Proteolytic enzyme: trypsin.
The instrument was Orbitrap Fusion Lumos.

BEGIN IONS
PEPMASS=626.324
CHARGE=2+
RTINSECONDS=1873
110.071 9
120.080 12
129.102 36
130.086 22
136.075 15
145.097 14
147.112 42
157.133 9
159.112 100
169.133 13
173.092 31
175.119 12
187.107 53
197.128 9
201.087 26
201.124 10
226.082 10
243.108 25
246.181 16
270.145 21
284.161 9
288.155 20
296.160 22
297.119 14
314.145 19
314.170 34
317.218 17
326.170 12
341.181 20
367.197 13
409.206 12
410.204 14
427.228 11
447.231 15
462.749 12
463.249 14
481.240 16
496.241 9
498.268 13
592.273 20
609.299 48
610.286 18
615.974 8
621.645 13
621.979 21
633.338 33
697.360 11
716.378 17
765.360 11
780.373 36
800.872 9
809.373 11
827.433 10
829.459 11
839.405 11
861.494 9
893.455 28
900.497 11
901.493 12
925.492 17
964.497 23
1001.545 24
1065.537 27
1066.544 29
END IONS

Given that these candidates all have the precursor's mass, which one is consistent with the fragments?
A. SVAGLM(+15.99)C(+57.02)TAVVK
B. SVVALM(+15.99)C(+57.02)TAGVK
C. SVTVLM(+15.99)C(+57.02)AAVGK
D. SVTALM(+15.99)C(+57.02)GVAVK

D, which is SVTALM(+15.99)C(+57.02)GVAVK. How many b and y ions match? 4 for A, 4 for B, 5 for C and 11 for D.

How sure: confident, 99%
Peaks accounted for:
y1+: 147.11
y2+: 246.18
y3+: 317.22
y6+: 633.34
y7+: 780.37
y8+: 893.46
y8++: 447.23
y9+: 964.50
y10+: 1065.54
b2+: 187.11
b3+: 288.16
y1-H2O+: 129.10
y1-NH3+: 130.09
y7-CH4SO+: 716.38
y8-CH4SO+: 829.46
y9-CH4SO+: 900.50
y10-CH4SO+: 1001.55
b3-H2O+: 270.15
b4-H2O+: 341.18
a2+: 159.11
y9-CH4SO+ isotope: 901.49
y10+ isotope: 1066.54